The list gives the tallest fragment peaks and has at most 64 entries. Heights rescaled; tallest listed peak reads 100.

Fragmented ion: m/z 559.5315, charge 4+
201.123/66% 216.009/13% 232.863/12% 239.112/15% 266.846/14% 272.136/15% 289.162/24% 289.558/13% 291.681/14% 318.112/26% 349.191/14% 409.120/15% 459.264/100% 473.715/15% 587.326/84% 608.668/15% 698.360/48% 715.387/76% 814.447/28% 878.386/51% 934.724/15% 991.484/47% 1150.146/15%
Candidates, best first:
* DLNKYDELMEGLVQQGINR (0.90)
Elemental formula: C95H155N27O33S
Precursor mass error: -1.4 ppm
Organism: Flavobacterium johnsoniae
Observed mass: 2234.097 Da
Assigned peaks: 289.162 (y2), 459.264 (y4), 587.326 (y5), 715.387 (y6), 814.447 (y7), 878.386 (b7), 991.484 (b8), 272.136 (y2-NH3), 698.360 (y6-NH3), 201.123 (a2), 318.112 (MEG internal)

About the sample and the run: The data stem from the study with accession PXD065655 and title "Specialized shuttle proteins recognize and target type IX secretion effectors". Source organism: Flavobacterium johnsoniae. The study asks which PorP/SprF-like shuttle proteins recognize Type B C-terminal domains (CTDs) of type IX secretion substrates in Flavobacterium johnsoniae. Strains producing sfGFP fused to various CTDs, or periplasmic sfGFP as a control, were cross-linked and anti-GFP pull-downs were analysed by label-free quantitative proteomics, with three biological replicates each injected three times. The sample: strain: CJ1827 (streptomycin-resistant derivative of ATCC 17061); material: cell lysate; medium: Casitone Yeast Extract (CYE); extract: anti-GFP co-immunoprecipitation after DSSO cross-linking. Protease for the digest: trypsin. Spectrometer: Q Exactive Plus. Where isotope peaks gave a fragment's charge, it was converted to its singly charged m/z.